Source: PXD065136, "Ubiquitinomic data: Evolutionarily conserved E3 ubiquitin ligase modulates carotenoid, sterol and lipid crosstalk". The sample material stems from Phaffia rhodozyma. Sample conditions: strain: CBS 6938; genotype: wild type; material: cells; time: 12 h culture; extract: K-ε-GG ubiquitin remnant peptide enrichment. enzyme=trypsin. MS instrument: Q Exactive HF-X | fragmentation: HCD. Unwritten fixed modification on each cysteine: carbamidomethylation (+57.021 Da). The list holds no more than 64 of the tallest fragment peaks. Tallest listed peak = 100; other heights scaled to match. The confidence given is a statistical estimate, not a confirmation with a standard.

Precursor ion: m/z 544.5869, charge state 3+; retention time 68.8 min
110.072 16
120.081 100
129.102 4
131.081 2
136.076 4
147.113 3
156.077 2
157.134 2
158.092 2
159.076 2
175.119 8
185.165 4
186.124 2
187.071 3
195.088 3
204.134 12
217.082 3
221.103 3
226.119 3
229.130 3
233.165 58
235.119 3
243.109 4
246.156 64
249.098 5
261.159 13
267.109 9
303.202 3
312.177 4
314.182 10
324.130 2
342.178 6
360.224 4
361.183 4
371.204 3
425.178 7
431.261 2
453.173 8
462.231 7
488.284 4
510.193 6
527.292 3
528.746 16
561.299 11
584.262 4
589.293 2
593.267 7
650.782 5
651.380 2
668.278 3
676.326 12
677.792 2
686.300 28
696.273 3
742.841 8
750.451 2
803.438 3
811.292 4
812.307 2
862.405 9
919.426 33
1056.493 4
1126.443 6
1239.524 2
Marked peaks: [(110.072, "immonium H"), (120.081, "immonium F"), (158.092, "y1-NH3"), (159.076, "int. AD-CO"), (175.119, "y1"), (187.071, "int. AD"), (195.088, "int. HG"), (217.082, "int. TD"), (229.130, "y2-NH3"), (233.165, "a2"), (246.156, "y2"), (249.098, "int. EH-H2O"), (261.159, "b2"), (267.109, "int. EH"), (324.130, "int. EHG"), (361.183, "y3"), (453.173, "int. ADEH"), (462.231, "y4"), (528.746, "y9++"), (561.299, "y5"), (584.262, "y10-H2O++"), (593.267, "y10++"), (650.782, "y11++"), (676.326, "y6"), (677.792, "y12-NH3++"), (686.300, "y12++"), (742.841, "y13++"), (862.405, "y7"), (919.426, "y8"), (1056.493, "y9")]
Candidates, best first: {"FLADEHGWDVTDAR": "99%"}
Monoisotopic mass: 1630.7376 Da
Precursor error: +0.8 ppm
Backbone bonds with an ion: 13 of 13
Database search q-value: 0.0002
Protein: Elongation factor 2 (A0A0F7SHF5)
Location: 610-623
Measured neutral mass: 1630.739 Da